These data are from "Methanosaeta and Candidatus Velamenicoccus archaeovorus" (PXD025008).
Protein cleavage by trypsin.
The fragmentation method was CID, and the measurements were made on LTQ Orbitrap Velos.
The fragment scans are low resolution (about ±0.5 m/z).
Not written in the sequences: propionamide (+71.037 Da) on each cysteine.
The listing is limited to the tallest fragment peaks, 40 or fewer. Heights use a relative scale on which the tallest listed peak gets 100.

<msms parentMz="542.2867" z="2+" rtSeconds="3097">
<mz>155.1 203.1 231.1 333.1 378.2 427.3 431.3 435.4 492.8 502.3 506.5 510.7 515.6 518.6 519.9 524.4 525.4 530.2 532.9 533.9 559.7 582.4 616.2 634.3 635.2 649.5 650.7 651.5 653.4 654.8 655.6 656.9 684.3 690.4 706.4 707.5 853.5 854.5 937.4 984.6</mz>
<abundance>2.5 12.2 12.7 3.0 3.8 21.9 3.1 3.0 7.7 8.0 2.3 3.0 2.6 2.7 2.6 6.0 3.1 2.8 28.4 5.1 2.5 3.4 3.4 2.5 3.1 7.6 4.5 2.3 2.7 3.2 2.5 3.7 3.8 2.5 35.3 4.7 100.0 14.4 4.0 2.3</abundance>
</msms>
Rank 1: VMFGFANGIK
Match confidence: firm, 99%
Calculated mass: 1082.5583 Da | Bond coverage: 7 of 9 | Residues whose order the peaks leave open: N7-I9
Identified fragments: 203.1 a2, 231.1 b2, 378.2 b3, 427.3 y8^2, 431.3 y4, 435.4 b4, 492.8 y9^2, 502.3 y5, 582.4 b5, 649.5 y6, 653.4 b6, 706.4 y7, 707.5 y7 13C, 853.5 y8, 854.5 y8 13C, 937.4 b9, 984.6 y9